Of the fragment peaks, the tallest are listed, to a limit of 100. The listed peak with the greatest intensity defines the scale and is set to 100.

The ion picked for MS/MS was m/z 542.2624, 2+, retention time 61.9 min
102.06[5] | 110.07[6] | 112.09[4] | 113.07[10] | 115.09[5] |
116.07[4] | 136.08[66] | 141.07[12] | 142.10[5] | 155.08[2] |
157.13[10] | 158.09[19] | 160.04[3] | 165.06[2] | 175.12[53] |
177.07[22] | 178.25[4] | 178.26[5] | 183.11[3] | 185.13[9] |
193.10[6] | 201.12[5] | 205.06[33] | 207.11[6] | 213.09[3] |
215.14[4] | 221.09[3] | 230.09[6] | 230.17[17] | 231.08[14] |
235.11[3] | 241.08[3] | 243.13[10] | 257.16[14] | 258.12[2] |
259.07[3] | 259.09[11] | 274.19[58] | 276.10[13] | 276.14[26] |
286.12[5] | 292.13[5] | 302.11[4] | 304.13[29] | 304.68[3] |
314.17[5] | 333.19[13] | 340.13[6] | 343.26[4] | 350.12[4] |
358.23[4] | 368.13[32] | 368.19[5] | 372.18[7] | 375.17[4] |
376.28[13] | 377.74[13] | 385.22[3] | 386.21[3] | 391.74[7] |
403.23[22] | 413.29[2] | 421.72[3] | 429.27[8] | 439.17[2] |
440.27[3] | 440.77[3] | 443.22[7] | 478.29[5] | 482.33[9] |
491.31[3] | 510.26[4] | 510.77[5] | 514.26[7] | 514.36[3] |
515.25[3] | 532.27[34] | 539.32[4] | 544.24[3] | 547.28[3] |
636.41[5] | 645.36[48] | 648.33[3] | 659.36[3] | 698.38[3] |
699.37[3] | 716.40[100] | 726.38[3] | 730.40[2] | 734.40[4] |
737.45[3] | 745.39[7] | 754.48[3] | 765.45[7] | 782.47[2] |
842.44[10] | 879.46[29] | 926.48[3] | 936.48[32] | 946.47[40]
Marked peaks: {"y1": 175.12, "y2": 274.19, "y3": 403.23, "y4": 532.27, "y5": 645.36, "y6": 716.40, "y7": 879.46, "y8": 936.48, "b2": 205.06, "b3": 368.13, "b4": 439.17, "y1-NH3": 158.09, "y2-NH3": 257.16, "y3-H2O": 385.22, "y3-NH3": 386.21, "y4-H2O": 514.26, "y4-NH3": 515.25, "y4-NH3^2": 258.12, "y6-H2O": 698.38, "y6-NH3": 699.37, "b2-CH4SO": 141.07, "b3-CH4SO": 304.13, "b3-H2O": 350.12, "b4-CH4SO": 375.17, "a2": 177.07, "a3": 340.13, "prec-CH4SO^2": 510.26, "int AL-CO": 157.13, "int AL": 185.13, "int GY-CO": 193.10, "int YA-CO": 207.11, "int LE-CO": 215.14, "int GY": 221.09, "int YA": 235.11, "int EE-H2O": 241.08, "int LE": 243.13, "int EE": 259.09, "int GYA": 292.13, "int ALE": 314.17, "int LEE": 372.18, "int ALEE": 443.22, "imm(E)": 102.06, "imm(R-NH3)": 112.09, "imm(Y)": 136.08}
Best candidate: M(ox)GYALEEVR
Posterior probability: 0.99
Modifications: oxidation on M1
Chemical formula: C46H74N12O16S
Theoretical neutral mass: 1082.5066 Da
Error: +3.3 ppm
Explained intensity: 68%
Bond coverage: 8 of 8
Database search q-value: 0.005
Organism: Desulfitobacterium hafniense
Observed mass: 1082.510 Da

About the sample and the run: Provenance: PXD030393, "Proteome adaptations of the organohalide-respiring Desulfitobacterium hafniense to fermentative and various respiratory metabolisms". The sample material stems from Desulfitobacterium hafniense DCB-2. Sample details: strain: DCB-2; material: cells; extract: OFF-Gel peptide fraction; fraction: 02. The protease used was trypsin. The mass spectrometer used was Orbitrap Fusion Lumos, with HCD as the fragmentation method.